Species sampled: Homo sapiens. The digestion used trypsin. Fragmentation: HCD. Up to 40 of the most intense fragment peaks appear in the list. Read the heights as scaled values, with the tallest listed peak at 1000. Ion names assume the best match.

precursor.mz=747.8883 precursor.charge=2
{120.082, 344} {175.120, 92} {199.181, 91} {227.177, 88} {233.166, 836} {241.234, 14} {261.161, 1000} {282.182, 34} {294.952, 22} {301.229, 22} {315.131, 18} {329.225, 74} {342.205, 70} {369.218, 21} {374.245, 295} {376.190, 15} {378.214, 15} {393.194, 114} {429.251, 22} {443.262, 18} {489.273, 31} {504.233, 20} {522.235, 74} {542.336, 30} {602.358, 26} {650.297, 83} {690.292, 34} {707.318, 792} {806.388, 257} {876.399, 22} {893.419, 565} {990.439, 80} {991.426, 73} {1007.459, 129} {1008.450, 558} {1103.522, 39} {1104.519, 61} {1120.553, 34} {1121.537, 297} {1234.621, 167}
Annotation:
y1+ +R 175.120
y3+ +MS 393.194
y4+ +E 522.235
y5+ +Q 650.297
y6+ +G 707.318
y7+ +V 806.388
y8+ +S 893.419
y9+ +N(deam) 1008.450
y10+ +L 1121.537
y11+ +L 1234.621
b2+ +LF 261.161
b3+ +L 374.245
b5+ +LN(deam) 602.358
y6-NH3+ 690.292
y8-NH3+ 876.399
y9-H2O+ 990.439
y9-NH3+ 991.426
y10-H2O+ 1103.522
a2+ 233.166
internal LL-CO 199.181
internal LL 227.177
internal GQE 315.131
internal LLN(deam) 342.205
internal FLLN(deam) 489.273
imm. F 120.082
Peptide call: LFLLN(deam)SVGQEMSR [very strong, 99%]
Error: +4.8 ppm; Intensity explained: 92%; Bond coverage: 10 of 12; Measured neutral mass: 1493.762 Da